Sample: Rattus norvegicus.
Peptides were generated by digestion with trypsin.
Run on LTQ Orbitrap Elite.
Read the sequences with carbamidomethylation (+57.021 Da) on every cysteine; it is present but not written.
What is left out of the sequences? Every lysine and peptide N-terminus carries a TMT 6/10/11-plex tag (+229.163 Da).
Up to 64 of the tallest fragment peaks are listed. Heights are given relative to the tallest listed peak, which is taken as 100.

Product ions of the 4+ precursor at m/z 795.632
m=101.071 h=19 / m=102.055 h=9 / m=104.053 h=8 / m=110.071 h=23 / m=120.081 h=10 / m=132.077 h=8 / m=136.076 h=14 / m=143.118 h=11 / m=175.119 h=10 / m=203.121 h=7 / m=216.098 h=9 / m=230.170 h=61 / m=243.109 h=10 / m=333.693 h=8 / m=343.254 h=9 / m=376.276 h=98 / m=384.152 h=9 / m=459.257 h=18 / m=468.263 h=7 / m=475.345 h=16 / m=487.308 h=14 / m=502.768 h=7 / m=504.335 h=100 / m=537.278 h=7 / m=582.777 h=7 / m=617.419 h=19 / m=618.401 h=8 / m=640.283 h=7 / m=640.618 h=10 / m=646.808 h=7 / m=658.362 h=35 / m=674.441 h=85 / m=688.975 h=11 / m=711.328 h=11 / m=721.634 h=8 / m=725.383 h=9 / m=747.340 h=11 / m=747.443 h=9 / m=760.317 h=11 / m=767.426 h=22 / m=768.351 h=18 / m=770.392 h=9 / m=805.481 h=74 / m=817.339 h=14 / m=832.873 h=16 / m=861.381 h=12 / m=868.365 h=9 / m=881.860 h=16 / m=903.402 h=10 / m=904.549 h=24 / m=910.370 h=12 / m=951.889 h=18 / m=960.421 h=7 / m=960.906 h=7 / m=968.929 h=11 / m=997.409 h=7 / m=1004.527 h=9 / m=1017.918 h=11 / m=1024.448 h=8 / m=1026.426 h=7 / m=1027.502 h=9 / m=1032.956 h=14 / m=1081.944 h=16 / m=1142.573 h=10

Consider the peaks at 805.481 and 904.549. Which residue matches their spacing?
Observed 99.068, residue mass 99.068, matched to valine (V).

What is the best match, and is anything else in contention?
LNES[+79.9663]DEQHQENEGTNQLVMGIQK, 99%

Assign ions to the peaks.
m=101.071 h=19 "immonium Q" / m=102.055 h=9 "immonium E" / m=104.053 h=8 "immonium M" / m=110.071 h=23 "immonium H" / m=120.081 h=10 "none" / m=132.077 h=8 "none" / m=136.076 h=14 "none" / m=143.118 h=11 "none" / m=175.119 h=10 "none" / m=203.121 h=7 "none" / m=216.098 h=9 "internal TN" / m=230.170 h=61 "cleaved tag" / m=243.109 h=10 "internal NQ" / m=333.693 h=8 "none" / m=343.254 h=9 "b1" / m=376.276 h=98 "y1" / m=384.152 h=9 "none" / m=459.257 h=18 "none" / m=468.263 h=7 "none" / m=475.345 h=16 "none" / m=487.308 h=14 "y2-NH3" / m=502.768 h=7 "none" / m=504.335 h=100 "y2" / m=537.278 h=7 "none" / m=582.777 h=7 "b8-H3PO4²⁺" / m=617.419 h=19 "y3" / m=618.401 h=8 "none" / m=640.283 h=7 "none" / m=640.618 h=10 "none" / m=646.808 h=7 "b9-H3PO4²⁺" / m=658.362 h=35 "none" / m=674.441 h=85 "y4" / m=688.975 h=11 "none" / m=711.328 h=11 "b10-H3PO4²⁺" / m=721.634 h=8 "none" / m=725.383 h=9 "none" / m=747.340 h=11 "none" / m=747.443 h=9 "none" / m=760.317 h=11 "b10²⁺" / m=767.426 h=22 "none" / m=768.351 h=18 "b11-H3PO4²⁺" / m=770.392 h=9 "b5-H3PO4" / m=805.481 h=74 "y5" / m=817.339 h=14 "b11²⁺" / m=832.873 h=16 "b12-H3PO4²⁺" / m=861.381 h=12 "b13-H3PO4²⁺" / m=868.365 h=9 "b5" / m=881.860 h=16 "b12²⁺" / m=903.402 h=10 "none" / m=904.549 h=24 "y6" / m=910.370 h=12 "b13²⁺" / m=951.889 h=18 "b14-H2O²⁺" / m=960.421 h=7 "none" / m=960.906 h=7 "none" / m=968.929 h=11 "b15-H3PO4²⁺" / m=997.409 h=7 "b6" / m=1004.527 h=9 "none" / m=1017.918 h=11 "b15²⁺" / m=1024.448 h=8 "none" / m=1026.426 h=7 "none" / m=1027.502 h=9 "none" / m=1032.956 h=14 "b16-H3PO4²⁺" / m=1081.944 h=16 "b16²⁺" / m=1142.573 h=10 "none"

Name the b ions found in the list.
b1, b5, b6, b10, b11, b12, b13, b15 and b16.

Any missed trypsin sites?
No.

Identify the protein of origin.
Transcription initiation factor TFIID subunit 7 (Taf7, A0A8I6ABH9), residues 253 to 275.